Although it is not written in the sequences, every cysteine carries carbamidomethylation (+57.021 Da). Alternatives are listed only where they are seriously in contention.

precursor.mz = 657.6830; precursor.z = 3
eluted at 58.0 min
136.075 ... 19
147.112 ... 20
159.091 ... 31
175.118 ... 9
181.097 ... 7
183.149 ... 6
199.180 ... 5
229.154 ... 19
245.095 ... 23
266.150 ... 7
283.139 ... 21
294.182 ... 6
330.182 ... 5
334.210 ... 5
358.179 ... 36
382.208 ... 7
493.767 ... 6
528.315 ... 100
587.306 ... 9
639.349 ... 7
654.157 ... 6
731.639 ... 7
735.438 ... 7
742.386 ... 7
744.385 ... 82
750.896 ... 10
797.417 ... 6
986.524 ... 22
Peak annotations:
  147.11 y(1) +K
  528.32 y(5)
  744.39 y(7) +SE
  986.52 y(8) +K[GG]
  493.77 y(8) 2+
  750.90 y(13) 2+
  245.10 b(2) +M[Oxidation]P
  358.18 b(3) +L
  229.15 y(2)-NH3
  639.35 y(6)-H2O
  742.39 y(13)-NH3 2+
  181.10 b(2)-CH4SO
  294.18 b(3)-CH4SO
  735.44 b(8)-CH4SO
  330.18 a(3)
  283.14 int PGQ
  382.21 int PGQV
  159.09 Imm-W
Likeliest peptide: M[Oxidation]PLIGLGTWK[GG]SEPGQVK
How sure: fairly confident
Mods: oxidation on M1 and a diglycine remnant of ubiquitin on K10; Calculated monoisotopic mass: 1970.0295 Da; Intensity explained: 84%; Bond coverage: 7 of 16; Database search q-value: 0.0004; Residues whose order the peaks leave open: M1-P2, G5-W9, S11-E12, P13-V16

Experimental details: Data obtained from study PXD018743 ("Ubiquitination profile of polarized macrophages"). Taxonomy: Mus musculus. The peptides result from digestion with trypsin. The measurements used Q Exactive as the mass spectrometer and HCD for fragmentation.